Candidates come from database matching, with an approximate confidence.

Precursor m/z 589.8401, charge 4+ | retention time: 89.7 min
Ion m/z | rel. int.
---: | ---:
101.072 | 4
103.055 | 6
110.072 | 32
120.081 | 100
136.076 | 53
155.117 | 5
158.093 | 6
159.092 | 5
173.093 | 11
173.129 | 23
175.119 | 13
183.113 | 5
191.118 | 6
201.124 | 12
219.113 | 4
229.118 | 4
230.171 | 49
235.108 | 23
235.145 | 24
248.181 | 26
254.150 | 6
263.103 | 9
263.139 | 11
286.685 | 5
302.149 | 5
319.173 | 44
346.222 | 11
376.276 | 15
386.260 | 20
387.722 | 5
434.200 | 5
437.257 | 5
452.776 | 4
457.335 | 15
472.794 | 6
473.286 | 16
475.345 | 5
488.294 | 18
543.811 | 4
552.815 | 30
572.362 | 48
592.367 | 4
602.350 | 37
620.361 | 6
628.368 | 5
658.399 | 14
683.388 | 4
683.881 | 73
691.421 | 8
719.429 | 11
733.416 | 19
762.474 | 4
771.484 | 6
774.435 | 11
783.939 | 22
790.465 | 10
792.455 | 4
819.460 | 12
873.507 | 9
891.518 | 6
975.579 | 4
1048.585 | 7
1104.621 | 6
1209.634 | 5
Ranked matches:
1. VK(tmt)DFATVYVEAIK(tmt)DSGR (very strong)
Mods: a TMT 6/10/11-plex tag on K2 and a TMT 6/10/11-plex tag on K13; Molecular formula: C101[13C]8H176N24[15N]2O31; Monoisotopic mass: 2355.3204 Da; Mass error: +4.6 ppm; Share of listed intensity explained: 78%; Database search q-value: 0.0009; Observed mass: 2355.331 Da; Stretches of unproven order: V1-K2, I12-K13, S15-G16
Ions assigned: 175.12 y1 | 319.17 y3 | 434.20 y4 | 452.78 y6++ | 975.58 y7 | 488.29 y7++ | 1104.62 y8 | 552.82 y8++ | 602.35 y9++ | 683.88 y10++ | 733.42 y11++ | 783.94 y12++ | 819.46 y13++ | 457.34 b2 | 572.36 b3 | 286.69 b3++ | 719.43 b4 | 790.47 b5 | 891.52 b6 | 158.09 y1-NH3 | 302.15 y3-NH3 | 774.44 y5-NH3 | 387.72 y5-NH3++ | 543.81 y8-H2O++ | 873.51 b6-H2O | 437.26 b6-H2O++ | 762.47 a5 | 173.09 int. AT | 173.13 int. TV-CO | 183.11 int. TV-H2O | 191.12 int. FA-CO | 201.12 int. TV | 219.11 int. FA | 229.12 int. VE | 235.11 int. DF-CO | 235.15 int. VY-CO | 263.10 int. DF | 263.14 int. VY | 620.36 int. K(tmt)DF | 120.08 immonium F | 136.08 immonium Y | 230.17 cleaved tag

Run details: Biological source: Bos taurus. Sample details: material: serum. Digestion was done with trypsin. The instrument used was Q Exactive.